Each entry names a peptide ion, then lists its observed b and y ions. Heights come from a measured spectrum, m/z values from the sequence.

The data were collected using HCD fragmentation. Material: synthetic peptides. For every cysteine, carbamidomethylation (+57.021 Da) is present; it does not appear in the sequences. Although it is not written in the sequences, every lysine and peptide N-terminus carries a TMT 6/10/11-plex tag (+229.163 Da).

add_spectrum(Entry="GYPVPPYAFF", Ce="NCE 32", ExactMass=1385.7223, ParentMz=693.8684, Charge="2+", peaks=[(166.086, 40, "y1"), (287.192, 20, "b1"), (313.155, 80, "y2"), (450.255, 120, "b2"), (547.308, 60, "b3"), (644.308, 20, "y5"), (646.376, 999, "b4"), (741.361, 220, "y6"), (743.429, 10, "b5"), (1003.545, 80, "b7"), (1074.582, 150, "b8")])

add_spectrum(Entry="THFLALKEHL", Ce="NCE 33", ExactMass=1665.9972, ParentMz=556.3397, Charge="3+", peaks=[(132.102, 20, "y1"), (234.642, 40, "b2^2+"), (269.161, 370, "y2"), (308.176, 330, "b3^2+"), (331.218, 60, "b1"), (364.718, 260, "b4^2+"), (378.234, 50, "y4^2+"), (398.203, 110, "y3"), (400.237, 330, "b5^2+"), (434.776, 100, "y5^2+"), (468.277, 320, "b2"), (470.295, 180, "y6^2+"), (526.837, 80, "y7^2+"), (600.371, 90, "y8^2+"), (615.345, 200, "b3"), (635.408, 470, "b7^2+"), (668.901, 40, "y9^2+"), (699.929, 999, "b8^2+"), (728.429, 110, "b4"), (755.461, 290, "y4"), (768.459, 30, "b9^2+"), (799.466, 120, "b5"), (868.545, 90, "y5"), (912.550, 30, "b6"), (939.582, 140, "y6"), (1052.667, 40, "y7")])

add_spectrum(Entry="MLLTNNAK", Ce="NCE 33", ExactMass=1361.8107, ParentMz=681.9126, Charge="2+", peaks=[(361.211, 899, "b1"), (376.276, 729, "y1"), (447.313, 529, "y2"), (474.295, 999, "b2"), (561.356, 190, "y3"), (587.379, 709, "b3"), (675.399, 450, "y4"), (688.427, 290, "b4"), (776.446, 969, "y5"), (802.469, 90, "b5"), (889.530, 809, "y6"), (916.512, 240, "b6"), (987.549, 280, "b7"), (1002.615, 569, "y7")])

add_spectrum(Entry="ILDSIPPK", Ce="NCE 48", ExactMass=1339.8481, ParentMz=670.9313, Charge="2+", peaks=[(343.254, 649, "b1"), (376.276, 999, "y1"), (456.338, 170, "b2"), (473.328, 669, "y2"), (570.381, 350, "y3"), (571.365, 919, "b3"), (658.397, 290, "b4"), (771.481, 20, "b5")])

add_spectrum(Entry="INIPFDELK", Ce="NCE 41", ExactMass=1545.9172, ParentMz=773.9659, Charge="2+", peaks=[(343.254, 310, "b1"), (376.276, 270, "y1"), (457.297, 999, "b2"), (489.360, 160, "y2"), (570.381, 240, "b3"), (618.402, 210, "y3"), (667.434, 10, "b4"), (733.429, 90, "y4"), (814.502, 10, "b5"), (880.498, 50, "y5"), (929.529, 80, "b6"), (977.551, 400, "y6"), (1058.572, 40, "b7"), (1090.635, 30, "y7"), (1204.677, 30, "y8")])

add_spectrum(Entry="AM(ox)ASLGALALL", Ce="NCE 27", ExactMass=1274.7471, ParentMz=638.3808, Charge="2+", peaks=[(245.186, 378, "y2"), (316.223, 44, "y3"), (519.280, 67, "b3"), (606.312, 22, "b4"), (719.396, 67, "b5"), (776.417, 133, "b6"), (847.455, 999, "b7"), (960.539, 244, "b8"), (1031.576, 600, "b9")])